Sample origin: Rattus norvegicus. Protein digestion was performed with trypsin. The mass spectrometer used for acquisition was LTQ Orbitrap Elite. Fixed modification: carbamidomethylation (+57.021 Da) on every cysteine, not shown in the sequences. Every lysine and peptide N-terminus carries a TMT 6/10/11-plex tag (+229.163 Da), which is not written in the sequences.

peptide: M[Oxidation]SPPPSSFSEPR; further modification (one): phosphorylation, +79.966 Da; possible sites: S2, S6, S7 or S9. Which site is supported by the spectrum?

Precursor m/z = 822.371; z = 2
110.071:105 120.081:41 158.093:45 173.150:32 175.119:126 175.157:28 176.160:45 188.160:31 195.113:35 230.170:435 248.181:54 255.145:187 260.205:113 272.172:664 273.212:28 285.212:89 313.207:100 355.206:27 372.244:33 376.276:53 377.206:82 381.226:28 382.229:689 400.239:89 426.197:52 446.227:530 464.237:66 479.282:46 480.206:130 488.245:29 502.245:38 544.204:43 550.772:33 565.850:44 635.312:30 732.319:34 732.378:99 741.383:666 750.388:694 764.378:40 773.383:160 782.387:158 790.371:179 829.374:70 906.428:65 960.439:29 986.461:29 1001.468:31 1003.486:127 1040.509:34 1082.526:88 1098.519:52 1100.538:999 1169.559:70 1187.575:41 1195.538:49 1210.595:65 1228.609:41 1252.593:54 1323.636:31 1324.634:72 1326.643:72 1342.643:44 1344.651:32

Ion evidence (y8 at 906.428, y9 at 1003.486 and y10 at 1100.538) fits S2, not S6. Judged by y8 at 906.428, y9 at 1003.486 and y10 at 1100.538, the fit is to S2 and not to S7. ion(s): y8 at 906.428, y9 at 1003.486 and y10 at 1100.538 | fits: S2 | does not fit: S9. S2 is the modified position, so the peptide reads M[Oxidation]S[Phospho]PPPSSFSEPR.

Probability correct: 0.99
Ion assignments: y10 1100.538; y2 272.172; b2-H3PO4 446.227; cleaved tag 230.170; y2-NH3 255.145; parent-CH4SO 2+ 790.371; parent-H3PO4 2+ 773.383; b2-CH4SO 480.206; y9 1003.486; y1 175.119; y10-H2O 1082.526; b1 377.206; y11-H3PO4 1169.559; y8 906.428; y1-NH3 158.093; b2 544.204; immonium F 120.081; y9 2+ 502.245; internal PP 195.113; y10 2+ 550.772; y5 635.312; y9-NH3 986.461; y4 488.245